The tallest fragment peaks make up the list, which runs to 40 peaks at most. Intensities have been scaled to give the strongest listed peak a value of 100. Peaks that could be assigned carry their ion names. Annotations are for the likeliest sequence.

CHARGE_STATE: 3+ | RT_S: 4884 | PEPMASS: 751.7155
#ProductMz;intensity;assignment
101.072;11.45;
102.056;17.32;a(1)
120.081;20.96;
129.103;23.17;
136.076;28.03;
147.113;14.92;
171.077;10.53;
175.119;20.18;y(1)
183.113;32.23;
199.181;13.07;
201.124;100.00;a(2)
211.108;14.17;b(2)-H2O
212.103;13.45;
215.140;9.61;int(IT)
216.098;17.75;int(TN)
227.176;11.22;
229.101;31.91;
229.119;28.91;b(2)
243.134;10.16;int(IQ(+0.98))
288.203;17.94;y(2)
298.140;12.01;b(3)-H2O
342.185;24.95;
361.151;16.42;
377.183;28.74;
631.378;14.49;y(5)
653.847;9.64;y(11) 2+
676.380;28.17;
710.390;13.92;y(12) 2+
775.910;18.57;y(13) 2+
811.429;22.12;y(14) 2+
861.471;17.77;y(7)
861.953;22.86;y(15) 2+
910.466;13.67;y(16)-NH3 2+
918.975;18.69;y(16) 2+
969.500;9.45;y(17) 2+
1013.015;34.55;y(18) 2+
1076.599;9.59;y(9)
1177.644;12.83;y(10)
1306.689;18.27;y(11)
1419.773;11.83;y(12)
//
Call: EVSTNTAMIQ(+0.98)TSKTEITELR
Match confidence: confident
Chemical formula: C93H161N25O37S
Bond coverage: 14 of 19
From protein: Keratin, type I cytoskeletal 13 (KRT13, P13646)
Protein positions: 306-325
Stretches of unproven order: E1-V2, S12-K13, T14-E15, I16-E18

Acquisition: The analysed material came from Homo sapiens. Recorded for this sample: material: saliva; clinical group: healthy; fraction: 3. Protein digestion was performed with trypsin. Fragmentation was done with HCD.